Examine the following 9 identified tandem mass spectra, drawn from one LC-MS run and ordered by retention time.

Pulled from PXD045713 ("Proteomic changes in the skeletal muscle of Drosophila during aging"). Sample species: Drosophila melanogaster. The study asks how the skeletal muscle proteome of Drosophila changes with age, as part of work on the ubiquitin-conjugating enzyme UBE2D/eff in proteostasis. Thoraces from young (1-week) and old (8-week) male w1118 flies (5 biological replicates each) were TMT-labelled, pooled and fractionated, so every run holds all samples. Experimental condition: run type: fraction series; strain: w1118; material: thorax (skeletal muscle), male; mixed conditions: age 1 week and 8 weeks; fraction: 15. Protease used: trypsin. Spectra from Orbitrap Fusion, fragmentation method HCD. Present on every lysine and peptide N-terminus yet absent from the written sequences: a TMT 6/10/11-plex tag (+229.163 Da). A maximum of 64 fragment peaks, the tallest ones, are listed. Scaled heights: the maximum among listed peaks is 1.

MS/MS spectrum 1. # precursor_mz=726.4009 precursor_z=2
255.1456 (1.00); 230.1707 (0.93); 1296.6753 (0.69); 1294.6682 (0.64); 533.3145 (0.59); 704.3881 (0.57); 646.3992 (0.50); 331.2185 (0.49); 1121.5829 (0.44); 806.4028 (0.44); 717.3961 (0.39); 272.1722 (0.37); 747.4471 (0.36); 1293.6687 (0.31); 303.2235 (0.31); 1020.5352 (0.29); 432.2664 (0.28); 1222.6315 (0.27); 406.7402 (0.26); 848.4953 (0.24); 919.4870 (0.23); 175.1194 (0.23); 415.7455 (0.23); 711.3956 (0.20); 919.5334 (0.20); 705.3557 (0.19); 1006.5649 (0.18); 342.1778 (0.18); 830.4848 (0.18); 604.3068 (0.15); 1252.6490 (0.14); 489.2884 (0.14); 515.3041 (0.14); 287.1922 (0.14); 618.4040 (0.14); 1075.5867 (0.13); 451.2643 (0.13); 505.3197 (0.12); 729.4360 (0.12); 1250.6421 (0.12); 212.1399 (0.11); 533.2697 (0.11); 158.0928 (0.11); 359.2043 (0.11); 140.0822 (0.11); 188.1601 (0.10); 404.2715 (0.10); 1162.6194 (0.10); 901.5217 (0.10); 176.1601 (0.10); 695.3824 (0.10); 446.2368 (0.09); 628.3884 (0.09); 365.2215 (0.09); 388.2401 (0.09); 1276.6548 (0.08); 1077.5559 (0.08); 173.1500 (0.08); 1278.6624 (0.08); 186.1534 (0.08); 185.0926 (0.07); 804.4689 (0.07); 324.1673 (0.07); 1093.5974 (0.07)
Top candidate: TTTITTASSSPR
Certainty: 0.99
Modified residues: only the fixed ones
Precursor mass error: +2.9 ppm
Matched intensity: 66%
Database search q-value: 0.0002
Peak identities: 158.0928 = y(1)-NH3; 175.1194 = y(1); 185.0926 = internal SP; 230.1707 = cleaved tag; 255.1456 = y(2)-NH3; 272.1722 = y(2); 303.2235 = a(1); 331.2185 = b(1); 342.1778 = y(3)-NH3; 359.2043 = y(3); 404.2715 = a(2); 432.2664 = b(2); 446.2368 = y(4); 505.3197 = a(3); 515.3041 = b(3)-H2O; 533.2697 = y(5); 533.3145 = b(3); 604.3068 = y(6); 618.4040 = a(4); 628.3884 = b(4)-H2O; 646.3992 = b(4); 705.3557 = y(7); 717.3961 = p-H2O++; 729.4360 = b(5)-H2O; 747.4471 = b(5); 806.4028 = y(8); 830.4848 = b(6)-H2O; 848.4953 = b(6); 901.5217 = b(7)-H2O; 919.4870 = y(9); 919.5334 = b(7); 1006.5649 = b(8); 1020.5352 = y(10); 1075.5867 = b(9)-H2O; 1093.5974 = b(9); 1121.5829 = y(11); 1162.6194 = b(10)-H2O

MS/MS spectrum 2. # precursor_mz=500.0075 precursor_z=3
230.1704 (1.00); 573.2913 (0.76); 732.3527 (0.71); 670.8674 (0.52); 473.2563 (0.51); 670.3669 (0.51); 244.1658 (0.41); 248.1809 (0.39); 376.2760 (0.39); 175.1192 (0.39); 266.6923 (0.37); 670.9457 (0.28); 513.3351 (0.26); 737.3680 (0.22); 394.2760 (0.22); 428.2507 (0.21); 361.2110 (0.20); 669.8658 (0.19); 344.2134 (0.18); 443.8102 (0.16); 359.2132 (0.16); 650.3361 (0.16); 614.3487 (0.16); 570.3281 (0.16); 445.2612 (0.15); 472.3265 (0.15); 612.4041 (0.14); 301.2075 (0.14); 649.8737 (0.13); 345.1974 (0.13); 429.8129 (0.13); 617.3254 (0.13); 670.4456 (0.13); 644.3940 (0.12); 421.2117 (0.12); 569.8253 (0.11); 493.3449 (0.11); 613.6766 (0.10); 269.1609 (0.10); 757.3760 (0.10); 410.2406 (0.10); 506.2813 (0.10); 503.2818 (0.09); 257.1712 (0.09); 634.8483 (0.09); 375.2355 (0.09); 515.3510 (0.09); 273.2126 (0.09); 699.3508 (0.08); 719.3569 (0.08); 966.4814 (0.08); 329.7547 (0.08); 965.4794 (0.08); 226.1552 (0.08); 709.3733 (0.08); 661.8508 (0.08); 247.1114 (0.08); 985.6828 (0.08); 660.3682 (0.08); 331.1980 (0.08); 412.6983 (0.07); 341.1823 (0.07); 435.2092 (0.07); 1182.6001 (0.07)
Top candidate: KVTVVHK
Certainty: 0.90
Modified residues: only the fixed ones
Precursor mass error: -0.3 ppm
Matched intensity: 20%
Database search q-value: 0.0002
Peak identities: 230.1704 = cleaved tag; 257.1712 = y(2)++; 376.2760 = y(1); 394.2760 = b(3)++; 443.8102 = b(4)++; 493.3449 = b(5)++; 513.3351 = y(2); 612.4041 = y(3); 985.6828 = b(5)

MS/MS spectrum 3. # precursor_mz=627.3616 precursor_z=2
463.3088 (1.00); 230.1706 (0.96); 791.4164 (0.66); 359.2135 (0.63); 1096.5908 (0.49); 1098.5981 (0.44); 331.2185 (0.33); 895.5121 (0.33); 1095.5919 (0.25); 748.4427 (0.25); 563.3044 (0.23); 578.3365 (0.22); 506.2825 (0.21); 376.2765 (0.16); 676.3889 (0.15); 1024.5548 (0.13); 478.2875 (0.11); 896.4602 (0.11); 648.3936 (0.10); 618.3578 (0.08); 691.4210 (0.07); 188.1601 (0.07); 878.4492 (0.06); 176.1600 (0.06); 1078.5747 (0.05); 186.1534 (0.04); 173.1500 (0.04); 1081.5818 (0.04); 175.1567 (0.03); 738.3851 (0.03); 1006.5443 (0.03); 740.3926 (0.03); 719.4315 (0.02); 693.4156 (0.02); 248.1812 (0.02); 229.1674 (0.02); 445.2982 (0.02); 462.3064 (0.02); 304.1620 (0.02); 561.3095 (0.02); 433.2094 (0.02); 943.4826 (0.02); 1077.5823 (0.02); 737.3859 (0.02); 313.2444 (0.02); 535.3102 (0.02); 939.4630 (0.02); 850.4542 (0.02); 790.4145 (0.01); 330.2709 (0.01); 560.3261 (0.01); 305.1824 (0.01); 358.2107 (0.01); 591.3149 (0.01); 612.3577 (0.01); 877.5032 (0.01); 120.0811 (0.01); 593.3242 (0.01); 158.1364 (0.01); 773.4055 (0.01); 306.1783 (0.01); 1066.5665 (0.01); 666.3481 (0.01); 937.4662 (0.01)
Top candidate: EFGLDSK
Certainty: 0.99
Modified residues: only the fixed ones
Precursor mass error: +1.4 ppm
Matched intensity: 72%
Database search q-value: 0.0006
Peak identities: 120.0811 = F immonium; 230.1706 = cleaved tag; 331.2185 = a(1); 359.2135 = b(1); 376.2765 = y(1); 433.2094 = internal FGLD; 445.2982 = y(2)-H2O; 463.3088 = y(2); 478.2875 = a(2); 506.2825 = b(2); 535.3102 = a(3); 560.3261 = y(3)-H2O; 561.3095 = y(3)-NH3; 563.3044 = b(3); 578.3365 = y(3); 618.3578 = p-H2O++; 648.3936 = a(4); 676.3889 = b(4); 691.4210 = y(4); 748.4427 = y(5); 773.4055 = b(5)-H2O; 791.4164 = b(5); 850.4542 = a(6); 877.5032 = y(6)-H2O; 878.4492 = b(6); 895.5121 = y(6)

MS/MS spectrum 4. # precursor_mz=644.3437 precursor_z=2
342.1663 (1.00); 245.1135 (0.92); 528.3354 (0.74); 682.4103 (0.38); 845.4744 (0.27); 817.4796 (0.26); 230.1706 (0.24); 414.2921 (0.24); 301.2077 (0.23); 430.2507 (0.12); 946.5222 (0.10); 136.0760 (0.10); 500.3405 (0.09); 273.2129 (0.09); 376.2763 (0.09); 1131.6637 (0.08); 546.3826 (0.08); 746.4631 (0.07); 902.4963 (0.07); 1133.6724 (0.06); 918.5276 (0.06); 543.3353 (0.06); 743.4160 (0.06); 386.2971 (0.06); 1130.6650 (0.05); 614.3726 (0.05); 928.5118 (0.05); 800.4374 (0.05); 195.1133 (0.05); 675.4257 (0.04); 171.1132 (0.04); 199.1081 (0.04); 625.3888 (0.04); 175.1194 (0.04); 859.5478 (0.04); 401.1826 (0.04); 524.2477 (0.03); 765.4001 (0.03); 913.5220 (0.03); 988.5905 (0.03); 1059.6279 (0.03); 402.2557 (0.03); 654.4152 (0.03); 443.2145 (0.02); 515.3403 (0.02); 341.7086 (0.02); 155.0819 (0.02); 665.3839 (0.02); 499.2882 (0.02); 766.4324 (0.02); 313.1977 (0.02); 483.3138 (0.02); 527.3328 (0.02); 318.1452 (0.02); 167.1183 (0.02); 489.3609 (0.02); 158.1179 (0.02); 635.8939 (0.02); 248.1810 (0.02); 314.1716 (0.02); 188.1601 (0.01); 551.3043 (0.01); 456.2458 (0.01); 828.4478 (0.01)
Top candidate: ALNPGYTPPE
Certainty: 0.99
Modified residues: only the fixed ones
Precursor mass error: +1.5 ppm
Matched intensity: 78%
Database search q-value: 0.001
Peak identities: 136.0760 = Y immonium; 155.0819 = internal PG; 167.1183 = internal PP-CO; 171.1132 = internal TP-CO; 195.1133 = internal PP; 199.1081 = internal TP; 230.1706 = cleaved tag; 245.1135 = y(2); 273.2129 = a(1); 301.2077 = b(1); 318.1452 = internal PGY; 342.1663 = y(3); 386.2971 = a(2); 414.2921 = b(2); 443.2145 = y(4); 500.3405 = a(3); 528.3354 = b(3); 625.3888 = b(4); 654.4152 = a(5); 665.3839 = b(5)-NH3; 682.4103 = b(5); 817.4796 = a(6); 828.4478 = b(6)-NH3; 845.4744 = b(6); 918.5276 = a(7); 928.5118 = b(7)-H2O; 946.5222 = b(7)
Further peaks fit a co-eluting peptide: AEIAEGLK (2+, m/z 644.90): 376.2763 = y(1); 430.2507 = b(2); 489.3609 = y(2); 543.3353 = b(3); 546.3826 = y(3); 614.3726 = b(4); 675.4257 = y(4); 743.4160 = b(5); 746.4631 = y(5); 800.4374 = b(6); 859.5478 = y(6); 913.5220 = b(7); 988.5905 = y(7)

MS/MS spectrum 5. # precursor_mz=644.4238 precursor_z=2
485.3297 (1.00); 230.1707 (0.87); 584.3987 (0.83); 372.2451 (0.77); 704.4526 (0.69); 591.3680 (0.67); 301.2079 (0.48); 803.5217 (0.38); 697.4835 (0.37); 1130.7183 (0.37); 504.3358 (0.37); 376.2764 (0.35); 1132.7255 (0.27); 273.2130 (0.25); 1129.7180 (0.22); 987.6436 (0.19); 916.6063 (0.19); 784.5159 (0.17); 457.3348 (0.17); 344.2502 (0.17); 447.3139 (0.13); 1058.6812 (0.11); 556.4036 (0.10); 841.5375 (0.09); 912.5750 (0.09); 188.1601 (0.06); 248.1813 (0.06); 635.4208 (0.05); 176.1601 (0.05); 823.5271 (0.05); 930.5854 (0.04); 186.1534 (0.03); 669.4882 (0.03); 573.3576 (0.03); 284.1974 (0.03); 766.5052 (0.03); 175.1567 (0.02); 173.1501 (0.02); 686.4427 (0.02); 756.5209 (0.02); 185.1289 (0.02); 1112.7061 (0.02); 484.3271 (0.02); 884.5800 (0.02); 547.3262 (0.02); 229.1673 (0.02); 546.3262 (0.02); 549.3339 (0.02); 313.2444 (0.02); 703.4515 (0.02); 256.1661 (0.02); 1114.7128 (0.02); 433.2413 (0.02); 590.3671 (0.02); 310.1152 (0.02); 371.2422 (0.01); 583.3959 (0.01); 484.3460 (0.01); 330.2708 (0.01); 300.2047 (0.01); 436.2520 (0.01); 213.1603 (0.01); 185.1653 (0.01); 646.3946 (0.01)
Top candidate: AALVLSGAK
Certainty: 0.99
Modified residues: only the fixed ones
Precursor mass error: +0.2 ppm
Matched intensity: 85%
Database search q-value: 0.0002
Peak identities: 185.1289 = internal AL; 185.1653 = internal LV-CO; 213.1603 = internal LV; 230.1707 = cleaved tag; 273.2130 = a(1); 284.1974 = internal ALV; 301.2079 = b(1); 344.2502 = a(2); 372.2451 = b(2); 376.2764 = y(1); 447.3139 = y(2); 457.3348 = a(3); 485.3297 = b(3); 504.3358 = y(3); 556.4036 = a(4); 573.3576 = y(4)-H2O; 584.3987 = b(4); 591.3680 = y(4); 635.4208 = p-H2O++; 669.4882 = a(5); 686.4427 = y(5)-H2O; 697.4835 = b(5); 704.4526 = y(5); 756.5209 = a(6); 766.5052 = b(6)-H2O; 784.5159 = b(6); 803.5217 = y(6); 823.5271 = b(7)-H2O; 841.5375 = b(7); 884.5800 = a(8); 912.5750 = b(8); 916.6063 = y(7); 987.6436 = y(8)

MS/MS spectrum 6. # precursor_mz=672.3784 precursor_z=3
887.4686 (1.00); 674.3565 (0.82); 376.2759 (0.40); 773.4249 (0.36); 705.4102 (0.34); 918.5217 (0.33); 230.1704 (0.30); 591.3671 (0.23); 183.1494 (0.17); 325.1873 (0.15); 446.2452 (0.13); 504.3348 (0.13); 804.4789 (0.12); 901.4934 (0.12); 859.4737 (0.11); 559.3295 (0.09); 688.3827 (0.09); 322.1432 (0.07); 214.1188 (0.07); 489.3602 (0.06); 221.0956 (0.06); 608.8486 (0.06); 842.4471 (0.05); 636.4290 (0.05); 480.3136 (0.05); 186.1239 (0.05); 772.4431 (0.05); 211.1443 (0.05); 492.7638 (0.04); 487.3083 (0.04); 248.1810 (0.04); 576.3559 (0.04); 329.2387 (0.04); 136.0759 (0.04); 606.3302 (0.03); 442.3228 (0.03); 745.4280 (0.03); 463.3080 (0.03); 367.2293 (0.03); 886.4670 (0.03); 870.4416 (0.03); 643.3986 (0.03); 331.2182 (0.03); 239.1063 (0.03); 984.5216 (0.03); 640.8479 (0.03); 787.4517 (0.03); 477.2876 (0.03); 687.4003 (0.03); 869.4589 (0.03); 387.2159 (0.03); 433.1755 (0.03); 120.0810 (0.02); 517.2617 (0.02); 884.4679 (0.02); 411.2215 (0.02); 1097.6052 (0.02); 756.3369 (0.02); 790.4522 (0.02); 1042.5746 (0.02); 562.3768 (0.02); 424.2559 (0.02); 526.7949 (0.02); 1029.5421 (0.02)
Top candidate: TDLDVNPINVNSQK
Certainty: 0.99
Modified residues: only the fixed ones
Precursor mass error: +1.6 ppm
Matched intensity: 82%
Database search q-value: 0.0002
Peak identities: 183.1494 = internal PI-CO; 186.1239 = internal VN-CO; 211.1443 = internal PI; 214.1188 = internal VN; 230.1704 = cleaved tag; 325.1873 = internal NPI; 331.2182 = b(1); 376.2759 = y(1); 424.2559 = internal VNPI; 446.2452 = b(2); 487.3083 = y(2)-NH3; 504.3348 = y(2); 559.3295 = b(3); 591.3671 = y(3); 674.3565 = b(4); 687.4003 = y(4)-H2O; 688.3827 = y(4)-NH3; 705.4102 = y(4); 745.4280 = a(5); 773.4249 = b(5); 787.4517 = y(5)-NH3; 804.4789 = y(5); 859.4737 = a(6); 869.4589 = b(6)-H2O; 870.4416 = b(6)-NH3; 887.4686 = b(6); 901.4934 = y(6)-NH3; 918.5217 = y(6); 984.5216 = b(7); 1097.6052 = b(8)

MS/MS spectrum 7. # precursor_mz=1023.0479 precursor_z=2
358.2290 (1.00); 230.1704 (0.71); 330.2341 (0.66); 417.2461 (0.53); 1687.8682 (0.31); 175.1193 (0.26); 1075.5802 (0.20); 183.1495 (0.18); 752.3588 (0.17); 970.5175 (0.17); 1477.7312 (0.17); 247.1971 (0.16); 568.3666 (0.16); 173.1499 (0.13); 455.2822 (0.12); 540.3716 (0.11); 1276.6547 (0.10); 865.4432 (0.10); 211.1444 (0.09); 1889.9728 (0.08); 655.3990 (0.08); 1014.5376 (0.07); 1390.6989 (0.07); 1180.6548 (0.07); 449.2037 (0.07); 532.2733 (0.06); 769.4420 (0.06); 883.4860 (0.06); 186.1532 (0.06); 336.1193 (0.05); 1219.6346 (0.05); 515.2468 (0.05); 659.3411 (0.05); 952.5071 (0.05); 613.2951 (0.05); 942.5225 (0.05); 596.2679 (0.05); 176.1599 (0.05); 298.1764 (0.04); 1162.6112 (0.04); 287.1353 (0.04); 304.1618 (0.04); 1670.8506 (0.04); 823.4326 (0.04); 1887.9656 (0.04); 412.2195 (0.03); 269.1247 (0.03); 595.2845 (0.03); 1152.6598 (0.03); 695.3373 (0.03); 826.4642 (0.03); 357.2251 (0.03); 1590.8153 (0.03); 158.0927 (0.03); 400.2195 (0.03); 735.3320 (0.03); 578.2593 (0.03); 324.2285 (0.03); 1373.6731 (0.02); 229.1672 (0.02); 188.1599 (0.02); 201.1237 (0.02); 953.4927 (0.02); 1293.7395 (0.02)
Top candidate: QPISNGGSPIIGYDIER
Certainty: 0.99
Modified residues: only the fixed ones
Precursor mass error: +1.0 ppm
Matched intensity: 89%
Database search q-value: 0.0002
Peak identities: 158.0927 = y(1)-NH3; 175.1193 = y(1); 183.1495 = internal PI-CO; 201.1237 = internal IS; 211.1444 = internal PI; 230.1704 = cleaved tag; 287.1353 = y(2)-NH3; 298.1764 = internal PIS; 304.1618 = y(2); 324.2285 = internal PII; 330.2341 = a(1); 336.1193 = internal GYD; 358.2290 = b(1); 400.2195 = y(3)-NH3; 412.2195 = internal PISN; 417.2461 = y(3); 449.2037 = internal IGYD; 455.2822 = b(2); 515.2468 = y(4)-NH3; 532.2733 = y(4); 540.3716 = a(3); 568.3666 = b(3); 655.3990 = b(4); 659.3411 = internal PIIGYD; 695.3373 = y(5); 735.3320 = y(6)-NH3; 752.3588 = y(6); 769.4420 = b(5); 826.4642 = b(6); 865.4432 = y(7); 883.4860 = b(7); 942.5225 = a(8); 952.5071 = b(8)-H2O; 953.4927 = b(8)-NH3; 970.5175 = b(8); 1014.5376 = p-NH3++; 1075.5802 = y(9); 1152.6598 = a(10); 1162.6112 = y(10); 1180.6548 = b(10); 1219.6346 = y(11); 1276.6547 = y(12); 1293.7395 = b(11); 1373.6731 = y(13)-NH3; 1390.6989 = y(13); 1477.7312 = y(14); 1590.8153 = y(15); 1670.8506 = y(16)-NH3; 1687.8682 = y(16)

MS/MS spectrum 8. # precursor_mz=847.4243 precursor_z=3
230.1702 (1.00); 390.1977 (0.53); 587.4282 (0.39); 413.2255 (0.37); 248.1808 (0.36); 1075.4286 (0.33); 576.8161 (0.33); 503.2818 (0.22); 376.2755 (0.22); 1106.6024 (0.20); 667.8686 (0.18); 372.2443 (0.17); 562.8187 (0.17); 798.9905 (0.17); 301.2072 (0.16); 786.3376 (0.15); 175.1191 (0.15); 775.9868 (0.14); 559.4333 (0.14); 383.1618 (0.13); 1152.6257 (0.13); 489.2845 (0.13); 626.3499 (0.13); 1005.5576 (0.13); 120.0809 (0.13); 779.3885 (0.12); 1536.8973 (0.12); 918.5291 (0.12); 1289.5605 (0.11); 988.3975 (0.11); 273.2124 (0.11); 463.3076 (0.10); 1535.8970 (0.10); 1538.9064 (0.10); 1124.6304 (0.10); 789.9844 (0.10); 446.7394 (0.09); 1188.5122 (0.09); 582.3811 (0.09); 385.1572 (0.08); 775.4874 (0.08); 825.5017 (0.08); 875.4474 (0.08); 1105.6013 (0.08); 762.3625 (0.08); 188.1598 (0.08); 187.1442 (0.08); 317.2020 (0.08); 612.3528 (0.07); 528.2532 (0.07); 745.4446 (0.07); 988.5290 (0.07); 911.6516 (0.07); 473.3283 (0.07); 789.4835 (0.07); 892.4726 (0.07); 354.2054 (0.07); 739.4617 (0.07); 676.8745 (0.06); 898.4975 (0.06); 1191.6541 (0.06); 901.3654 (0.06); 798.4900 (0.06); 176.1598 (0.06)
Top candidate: YRDDILFVTISSDEEDHTR
Certainty: 0.99
Modified residues: only the fixed ones
Precursor mass error: +4.6 ppm
Matched intensity: 53%
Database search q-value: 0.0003
Peak identities: 120.0809 = F immonium; 175.1191 = y(1); 230.1702 = cleaved tag; 385.1572 = y(6)-NH3++; 390.1977 = b(4)++; 413.2255 = y(3); 446.7394 = b(5)++; 503.2818 = b(6)++; 528.2532 = y(4); 576.8161 = b(7)++; 626.3499 = b(8)++; 667.8686 = b(9)-H2O++; 676.8745 = b(9)++; 762.3625 = b(4)-NH3; 779.3885 = b(4); 786.3376 = y(6); 875.4474 = b(5)-NH3; 892.4726 = b(5); 901.3654 = y(7); 988.3975 = y(8); 988.5290 = b(6)-NH3; 1005.5576 = b(6); 1075.4286 = y(9); 1124.6304 = a(7); 1152.6257 = b(7); 1188.5122 = y(10); 1289.5605 = y(11)

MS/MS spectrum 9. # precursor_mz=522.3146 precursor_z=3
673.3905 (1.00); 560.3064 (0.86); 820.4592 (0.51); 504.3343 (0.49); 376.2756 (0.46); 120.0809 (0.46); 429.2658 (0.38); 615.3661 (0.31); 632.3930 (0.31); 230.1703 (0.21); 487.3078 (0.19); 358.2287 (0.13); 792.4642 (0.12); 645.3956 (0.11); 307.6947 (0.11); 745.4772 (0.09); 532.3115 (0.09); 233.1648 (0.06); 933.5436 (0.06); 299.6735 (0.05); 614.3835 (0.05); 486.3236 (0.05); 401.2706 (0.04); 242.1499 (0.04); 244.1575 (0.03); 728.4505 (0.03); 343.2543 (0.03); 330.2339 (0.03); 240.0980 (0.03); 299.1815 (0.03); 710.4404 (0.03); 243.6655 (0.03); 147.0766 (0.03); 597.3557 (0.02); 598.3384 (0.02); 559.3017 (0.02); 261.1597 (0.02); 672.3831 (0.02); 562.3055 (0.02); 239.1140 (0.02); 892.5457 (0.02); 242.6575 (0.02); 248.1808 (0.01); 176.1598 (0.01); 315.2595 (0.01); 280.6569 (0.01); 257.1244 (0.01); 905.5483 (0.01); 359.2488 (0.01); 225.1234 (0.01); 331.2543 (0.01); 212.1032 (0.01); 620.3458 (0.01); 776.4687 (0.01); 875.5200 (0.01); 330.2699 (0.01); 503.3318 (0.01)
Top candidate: QAMLFLQQK
Certainty: 0.99
Modified residues: only the fixed ones
Precursor mass error: +0.5 ppm
Matched intensity: 91%
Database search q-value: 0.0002
Peak identities: 120.0809 = F immonium; 230.1703 = cleaved tag; 233.1648 = internal LF-CO; 242.1499 = internal LQ; 244.1575 = y(2)-NH3++; 257.1244 = internal QQ; 261.1597 = internal LF; 330.2339 = a(1); 358.2287 = b(1); 359.2488 = y(1)-NH3; 376.2756 = y(1); 401.2706 = a(2); 429.2658 = b(2); 486.3236 = y(2)-H2O; 487.3078 = y(2)-NH3; 504.3343 = y(2); 532.3115 = a(3); 560.3064 = b(3); 614.3835 = y(3)-H2O; 615.3661 = y(3)-NH3; 632.3930 = y(3); 645.3956 = a(4); 673.3905 = b(4); 728.4505 = y(4)-NH3; 745.4772 = y(4); 792.4642 = a(5); 820.4592 = b(5); 875.5200 = y(5)-NH3; 892.5457 = y(5); 905.5483 = a(6); 933.5436 = b(6)